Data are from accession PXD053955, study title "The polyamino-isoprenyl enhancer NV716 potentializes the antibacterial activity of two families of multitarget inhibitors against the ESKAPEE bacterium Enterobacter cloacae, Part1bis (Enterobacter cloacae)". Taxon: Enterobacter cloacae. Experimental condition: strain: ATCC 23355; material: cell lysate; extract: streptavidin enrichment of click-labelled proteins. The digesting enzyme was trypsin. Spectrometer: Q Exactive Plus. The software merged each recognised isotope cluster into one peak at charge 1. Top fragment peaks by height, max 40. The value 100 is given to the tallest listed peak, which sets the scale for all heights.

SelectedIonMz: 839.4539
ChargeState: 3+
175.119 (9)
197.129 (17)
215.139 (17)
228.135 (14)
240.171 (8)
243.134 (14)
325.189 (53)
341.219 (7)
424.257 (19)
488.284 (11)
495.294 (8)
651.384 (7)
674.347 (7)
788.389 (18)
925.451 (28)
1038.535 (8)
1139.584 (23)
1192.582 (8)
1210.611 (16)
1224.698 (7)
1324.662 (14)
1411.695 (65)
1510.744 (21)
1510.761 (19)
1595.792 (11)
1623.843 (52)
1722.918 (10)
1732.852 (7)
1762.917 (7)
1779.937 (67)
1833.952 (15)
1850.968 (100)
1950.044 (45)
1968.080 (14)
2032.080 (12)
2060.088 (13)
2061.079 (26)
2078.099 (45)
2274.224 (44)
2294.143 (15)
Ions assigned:
175.119 y1 +R
488.284 y4 +EIA
674.347 y6 +AD
788.389 y7 +N
925.451 y8 +H
1038.535 y9 +L
1139.584 y10 +T
1210.611 y11 +A
1324.662 y12 +N
1411.695 y13 +S
1510.761 y14 +V
1623.843 y15 +L
1722.918 y16 +V
1779.937 y17 +G
1850.968 y18 +A
1950.044 y19 +V
2078.099 y20 +Q
2274.224 y22 +PV
243.134 b2 +LE
1762.917 y17-NH3
1833.952 y18-NH3
2060.088 y20-H2O
2061.079 y20-NH3
215.139 a2
197.129 internal PV
228.135 internal VQ
325.189 internal PVQ
341.219 internal AGVL
424.257 internal PVQV
495.294 internal PVQVA
Rank 1: LEPVQVAGVLVSNATLHNADEIAR (prob. 99%)
Theoretical neutral mass: 2515.3395 Da; Mass error: +0.2 ppm; Explained intensity: 88%; From protein: DNA ligase (ligA, A0ABD0BSI7); Protein positions: 343-366; Organism: Enterobacter cloacae; Measured neutral mass: 2515.340 Da